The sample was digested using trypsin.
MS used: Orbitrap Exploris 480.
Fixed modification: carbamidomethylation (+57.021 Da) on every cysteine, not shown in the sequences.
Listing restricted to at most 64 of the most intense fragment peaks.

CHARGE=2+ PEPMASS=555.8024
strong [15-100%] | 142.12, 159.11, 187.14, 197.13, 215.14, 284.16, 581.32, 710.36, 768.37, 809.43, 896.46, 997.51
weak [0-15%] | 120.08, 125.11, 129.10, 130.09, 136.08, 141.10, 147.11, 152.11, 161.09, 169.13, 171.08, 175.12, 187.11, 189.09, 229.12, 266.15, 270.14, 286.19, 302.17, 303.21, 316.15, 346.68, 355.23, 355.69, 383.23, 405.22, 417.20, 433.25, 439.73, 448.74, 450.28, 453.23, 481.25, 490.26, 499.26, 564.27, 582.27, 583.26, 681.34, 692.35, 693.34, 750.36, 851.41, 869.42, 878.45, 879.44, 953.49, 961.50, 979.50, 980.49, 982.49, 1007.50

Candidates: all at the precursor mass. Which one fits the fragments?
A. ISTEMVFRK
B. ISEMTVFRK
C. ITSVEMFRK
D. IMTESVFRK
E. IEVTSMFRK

Choose C, ITSVEMFRK. The b and y ions that match come to 8 for A, 5 for B, 14 for C, 5 for D and 6 for E.

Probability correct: 0.99
Annotated peaks: y7 (896.46); y8 (997.51); y5 (710.36); a2 (187.14); b2 (215.14); y6 (809.43); y4 (581.32); b3-H2O (284.16); b2-H2O (197.13); y8(2+) (499.26); y7(2+) (448.74); y7-NH3 (879.44); y3 (450.28); y1-H2O (129.10); int(TS) (189.09); y6(2+) (405.22); int(TS-CO) (161.09); y8-NH3 (980.49); y7-H2O (878.45); y5-NH3 (693.34); Imm-F (120.08); y8-H2O (979.50); y1 (147.11); int(TS-H2O) (171.08); int(SVE) (316.15); y5-H2O (692.35); y1-NH3 (130.09); y7-H2O(2+) (439.73); y2 (303.21); y8-H2O(2+) (490.26); y5-H2O(2+) (346.68); int(VE) (229.12); y5(2+) (355.69); int(TSVE) (417.20); b3 (302.17); b4-H2O (383.23); y3-NH3 (433.25); y2-NH3 (286.19)